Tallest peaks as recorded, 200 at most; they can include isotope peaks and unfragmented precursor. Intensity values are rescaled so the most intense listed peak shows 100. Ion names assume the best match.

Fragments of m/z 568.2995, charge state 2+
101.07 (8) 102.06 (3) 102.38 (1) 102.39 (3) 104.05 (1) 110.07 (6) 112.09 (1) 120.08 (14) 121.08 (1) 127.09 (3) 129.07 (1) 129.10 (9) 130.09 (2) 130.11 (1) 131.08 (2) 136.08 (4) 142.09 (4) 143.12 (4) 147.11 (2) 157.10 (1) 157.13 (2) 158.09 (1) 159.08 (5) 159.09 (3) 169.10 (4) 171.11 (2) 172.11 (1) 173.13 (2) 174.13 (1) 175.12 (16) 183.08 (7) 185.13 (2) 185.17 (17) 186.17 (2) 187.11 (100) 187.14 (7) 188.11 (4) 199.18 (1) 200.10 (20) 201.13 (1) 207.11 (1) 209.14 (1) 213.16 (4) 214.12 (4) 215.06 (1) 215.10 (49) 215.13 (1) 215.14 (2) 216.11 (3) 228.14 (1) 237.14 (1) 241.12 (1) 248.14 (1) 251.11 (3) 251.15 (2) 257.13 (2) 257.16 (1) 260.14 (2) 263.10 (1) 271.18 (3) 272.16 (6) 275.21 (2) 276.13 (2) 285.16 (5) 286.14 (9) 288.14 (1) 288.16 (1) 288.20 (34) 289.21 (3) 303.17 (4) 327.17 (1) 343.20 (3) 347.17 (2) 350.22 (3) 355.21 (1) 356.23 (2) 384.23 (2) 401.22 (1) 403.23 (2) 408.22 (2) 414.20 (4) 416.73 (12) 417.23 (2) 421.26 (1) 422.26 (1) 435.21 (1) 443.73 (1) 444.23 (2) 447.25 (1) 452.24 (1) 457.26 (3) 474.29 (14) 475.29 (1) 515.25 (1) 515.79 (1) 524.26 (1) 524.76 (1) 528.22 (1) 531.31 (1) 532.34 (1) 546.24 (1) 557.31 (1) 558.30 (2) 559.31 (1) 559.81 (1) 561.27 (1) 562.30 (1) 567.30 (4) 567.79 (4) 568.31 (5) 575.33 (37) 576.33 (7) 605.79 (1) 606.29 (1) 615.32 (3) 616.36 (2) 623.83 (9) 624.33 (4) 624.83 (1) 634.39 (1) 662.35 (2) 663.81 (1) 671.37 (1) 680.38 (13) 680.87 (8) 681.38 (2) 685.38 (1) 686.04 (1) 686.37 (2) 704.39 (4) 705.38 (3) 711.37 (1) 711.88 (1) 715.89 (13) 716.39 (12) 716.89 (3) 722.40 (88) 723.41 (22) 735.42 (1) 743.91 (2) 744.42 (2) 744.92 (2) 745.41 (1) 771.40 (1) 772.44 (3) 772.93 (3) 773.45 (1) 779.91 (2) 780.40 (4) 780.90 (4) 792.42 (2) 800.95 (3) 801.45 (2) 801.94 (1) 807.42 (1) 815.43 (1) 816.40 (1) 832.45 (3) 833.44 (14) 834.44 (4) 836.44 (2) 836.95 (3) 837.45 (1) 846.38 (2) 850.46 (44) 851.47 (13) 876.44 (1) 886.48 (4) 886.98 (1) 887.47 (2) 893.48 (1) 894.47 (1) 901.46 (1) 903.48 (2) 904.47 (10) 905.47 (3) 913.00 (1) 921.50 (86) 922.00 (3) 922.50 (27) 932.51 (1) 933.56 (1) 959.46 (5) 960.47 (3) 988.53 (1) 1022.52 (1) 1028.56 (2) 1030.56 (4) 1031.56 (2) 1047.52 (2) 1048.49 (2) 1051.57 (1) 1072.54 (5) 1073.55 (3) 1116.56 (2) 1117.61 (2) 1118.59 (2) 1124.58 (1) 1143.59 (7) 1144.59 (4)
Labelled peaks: 175.12 y1 +R; 288.20 y2 +L; 474.29 y3 +W; 575.33 y4 +T; 722.40 y5 +F; 850.46 y6 +Q; 921.50 y7 +A; 215.10 b2 +DV; 286.14 b3 +A; 414.20 b4 +Q; 561.27 b5 +F; 158.09 y1-NH3; 271.18 y2-NH3; 457.26 y3-NH3; 704.39 y5-H2O; 705.38 y5-NH3; 832.45 y6-H2O; 833.44 y6-NH3; 416.73 y6-H2O²⁺; 904.47 y7-NH3; 187.11 a2; 143.12 VA-CO internal; 171.11 VA internal; 172.11 AQ-CO internal; 200.10 AQ internal; 248.14 QF-CO internal; 276.13 QF internal; 288.14 TW internal; 347.17 AQF internal; 401.22 TWL internal; 101.07 Q immonium; 112.09 R-NH3 immonium; 120.08 F immonium; 159.09 W immonium; 121.08 F immonium+i; 188.11 a2+i; 216.11 b2+i; 289.21 y2+i; 417.23 y6-H2O²⁺+i; 475.29 y3+i; 576.33 y4+i; 723.41 y5+i; 834.44 y6-NH3+i; 851.47 y6+i; 905.47 y7-NH3+i; 922.50 y7+i
Peptide: DVAQFTWLR
Posterior probability: 99%
PTMs: none
Formula: C53H78N14O14
Calculated monoisotopic mass: 1134.5822 Da
Intensity explained: 64%
From protein: GTP pyrophosphokinase (relA, Q72AB4)
Protein positions: 351-359
Taxon: Nitratidesulfovibrio vulgaris

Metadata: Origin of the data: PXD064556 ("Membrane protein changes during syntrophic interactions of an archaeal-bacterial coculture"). Organisms in this study: Nitratidesulfovibrio vulgaris str. Hildenborough and Methanococcus maripaludis S2. Conditions of this sample: material: whole cells; medium: CCMA medium, anaerobic, 37 °C; time: stationary phase. The proteins underwent trypsin digestion. Fragmentation was carried out by HCD, with Orbitrap Exploris 480 as the instrument.